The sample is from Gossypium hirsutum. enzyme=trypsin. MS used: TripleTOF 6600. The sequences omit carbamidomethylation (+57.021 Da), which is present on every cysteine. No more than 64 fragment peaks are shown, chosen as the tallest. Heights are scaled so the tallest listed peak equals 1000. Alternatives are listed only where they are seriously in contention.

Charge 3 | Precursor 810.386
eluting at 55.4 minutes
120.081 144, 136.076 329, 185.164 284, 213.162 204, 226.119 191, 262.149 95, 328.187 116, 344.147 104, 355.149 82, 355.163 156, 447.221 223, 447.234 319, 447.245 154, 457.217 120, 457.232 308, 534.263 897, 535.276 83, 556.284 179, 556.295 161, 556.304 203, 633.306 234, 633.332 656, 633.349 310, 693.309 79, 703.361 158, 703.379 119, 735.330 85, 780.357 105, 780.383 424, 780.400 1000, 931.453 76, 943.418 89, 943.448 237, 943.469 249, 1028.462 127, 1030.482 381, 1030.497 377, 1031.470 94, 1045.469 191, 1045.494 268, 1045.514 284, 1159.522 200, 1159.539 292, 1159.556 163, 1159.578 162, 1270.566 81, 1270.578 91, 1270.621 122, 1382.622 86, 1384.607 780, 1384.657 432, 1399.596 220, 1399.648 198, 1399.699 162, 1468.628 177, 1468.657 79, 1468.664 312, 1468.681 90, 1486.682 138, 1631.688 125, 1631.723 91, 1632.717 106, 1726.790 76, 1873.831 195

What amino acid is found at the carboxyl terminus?
Arginine (R).

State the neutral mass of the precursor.
That works out to 2428.136 Da: (m/z − 1.00728) × 3.

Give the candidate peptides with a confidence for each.
1. LVDEVFNNNPQESYFVSGQSR | 0.99

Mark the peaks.
| m/z | ion |
|---|---|
| 120.081 | immonium F |
| 136.076 | immonium Y |
| 185.164 | a2 |
| 213.162 | b2 |
| 226.119 | internal PQ |
| 262.149 | y2 |
| 328.187 | b3 |
| 344.147 | internal VDE |
| 355.163 | internal PQE |
| 447.234 | y4 |
| 457.232 | b4 |
| 534.263 | y5 |
| 556.295 | b5 |
| 633.332 | y6 |
| 703.361 | b6 |
| 780.400 | y7 |
| 931.453 | b8 |
| 943.469 | y8 |
| 1028.462 | b9-NH3 |
| 1030.497 | y9 |
| 1045.494 | b9 |
| 1159.539 | y10 |
| 1270.566 | y11-NH3 |
| 1270.621 | b11 |
| 1382.622 | b12-NH3 |
| 1384.657 | y12 |
| 1399.648 | b12 |
| 1468.664 | b13-H2O |
| 1486.682 | b13 |
| 1631.723 | b14-H2O |
| 1632.717 | b14-NH3 |
| 1726.790 | y15 |
| 1873.831 | y16 |

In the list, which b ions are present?
b2, b3, b4, b5, b6, b8, b9, b11, b12 and b13.

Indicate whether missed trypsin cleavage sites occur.
No missed sites.

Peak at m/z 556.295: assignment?
That's b5 at m/z 556.295, in other words the first 5 residues (LVDEV), charge 1+.